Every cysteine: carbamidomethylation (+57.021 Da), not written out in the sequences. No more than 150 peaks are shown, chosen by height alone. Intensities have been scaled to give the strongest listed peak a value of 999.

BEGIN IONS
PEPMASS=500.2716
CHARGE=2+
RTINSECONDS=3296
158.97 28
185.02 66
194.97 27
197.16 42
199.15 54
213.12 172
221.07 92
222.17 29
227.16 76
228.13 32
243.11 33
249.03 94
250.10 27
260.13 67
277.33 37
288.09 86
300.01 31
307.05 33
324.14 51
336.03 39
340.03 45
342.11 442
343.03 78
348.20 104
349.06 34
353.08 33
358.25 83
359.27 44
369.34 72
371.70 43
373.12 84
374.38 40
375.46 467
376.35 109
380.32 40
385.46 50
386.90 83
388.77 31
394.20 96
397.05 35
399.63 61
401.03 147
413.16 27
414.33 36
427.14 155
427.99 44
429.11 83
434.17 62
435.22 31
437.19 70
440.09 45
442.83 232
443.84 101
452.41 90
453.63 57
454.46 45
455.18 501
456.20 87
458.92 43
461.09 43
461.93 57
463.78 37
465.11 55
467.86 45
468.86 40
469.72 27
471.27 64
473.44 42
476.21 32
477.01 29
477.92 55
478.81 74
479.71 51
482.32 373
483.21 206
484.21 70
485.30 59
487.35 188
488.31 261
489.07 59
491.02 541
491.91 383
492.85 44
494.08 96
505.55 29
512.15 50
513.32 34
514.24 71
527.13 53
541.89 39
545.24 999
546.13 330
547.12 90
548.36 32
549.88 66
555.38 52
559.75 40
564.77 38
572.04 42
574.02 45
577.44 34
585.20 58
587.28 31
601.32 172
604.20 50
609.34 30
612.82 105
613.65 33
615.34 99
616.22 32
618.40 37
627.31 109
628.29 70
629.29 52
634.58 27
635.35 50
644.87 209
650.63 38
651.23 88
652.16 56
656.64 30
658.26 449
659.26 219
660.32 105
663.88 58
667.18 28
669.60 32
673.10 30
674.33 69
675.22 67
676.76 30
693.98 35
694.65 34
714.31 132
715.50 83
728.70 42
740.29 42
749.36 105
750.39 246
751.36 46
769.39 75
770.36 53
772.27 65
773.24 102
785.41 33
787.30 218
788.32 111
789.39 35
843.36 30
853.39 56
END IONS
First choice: DPEIGDLLK
Probability: 99%
Competing matches: none found
Elemental formula: C44H74N10O16; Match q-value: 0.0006
Peaks accounted for: y5 at 545.24 | p-H2O^2+ at 491.02 | b4 at 455.18 | y6 at 658.26 | b3 at 342.11 | y5 isotope at 546.13 | y4 at 488.31 | y8^2+ at 442.83 | y6 isotope at 659.26 | y7 at 787.30 | b2 at 213.12 | y7 isotope at 788.32 | b6 at 627.31 | y7^2+ at 394.20 | b4 isotope at 456.20 | y3 at 373.12 | y2 at 260.13 | a2 at 185.02 | b8 at 853.39 | b3-H2O at 324.14 | b5 at 512.15 | b7 at 740.29

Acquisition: The digestion used trypsin. The method of fragmentation was CID. Low-resolution MS/MS; allow 0.5 m/z on fragment masses.